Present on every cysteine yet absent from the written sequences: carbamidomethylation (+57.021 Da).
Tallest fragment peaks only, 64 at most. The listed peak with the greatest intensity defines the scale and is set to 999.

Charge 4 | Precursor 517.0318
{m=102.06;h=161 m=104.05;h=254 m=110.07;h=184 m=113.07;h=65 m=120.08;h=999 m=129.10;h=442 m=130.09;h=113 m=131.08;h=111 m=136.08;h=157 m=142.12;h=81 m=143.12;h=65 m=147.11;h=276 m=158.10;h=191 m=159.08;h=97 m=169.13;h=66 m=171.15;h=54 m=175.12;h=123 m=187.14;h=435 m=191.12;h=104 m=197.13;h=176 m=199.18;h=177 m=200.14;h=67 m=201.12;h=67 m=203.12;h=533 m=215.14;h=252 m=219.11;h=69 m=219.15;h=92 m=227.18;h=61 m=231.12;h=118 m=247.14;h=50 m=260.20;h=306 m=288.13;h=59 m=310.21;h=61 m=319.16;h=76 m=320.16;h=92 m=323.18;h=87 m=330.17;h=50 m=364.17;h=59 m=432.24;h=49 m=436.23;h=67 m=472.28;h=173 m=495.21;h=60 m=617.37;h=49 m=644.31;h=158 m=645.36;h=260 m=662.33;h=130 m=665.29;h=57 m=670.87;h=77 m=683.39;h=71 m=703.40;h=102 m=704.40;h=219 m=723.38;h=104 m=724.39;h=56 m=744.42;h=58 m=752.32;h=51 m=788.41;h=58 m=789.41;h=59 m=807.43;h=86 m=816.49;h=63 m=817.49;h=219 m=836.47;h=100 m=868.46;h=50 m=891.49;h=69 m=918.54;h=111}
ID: MVVAKEELDTLLNHPDIK
Match confidence: 90%
Modified residues: none
Monoisotopic mass: 2064.0925 Da
Mass error: +2.7 ppm
Bonds covered: 8 of 17
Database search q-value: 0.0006
Protein's organism: Homo sapiens
Marked peaks:
mz,ion
147.11,y(1)
260.20,y(2)
472.28,y(4)
723.38,y(6)
836.47,y(7)
868.46,y(15)²⁺
645.36,y(17)³⁺
231.12,b(2)
129.10,y(1)-H2O
130.09,y(1)-NH3
788.41,b(14)-H2O²⁺
203.12,a(2)
330.17,int. LDT
102.06,imm E
104.05,imm M
110.07,imm H

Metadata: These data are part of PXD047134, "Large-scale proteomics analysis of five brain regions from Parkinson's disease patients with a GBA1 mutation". The material is from Homo sapiens. Sample conditions: material: brain tissue; clinical group: idiopathic Parkinson's disease. Protein cleavage by trypsin. Mass spectrometer Q Exactive HF, fragmentation HCD.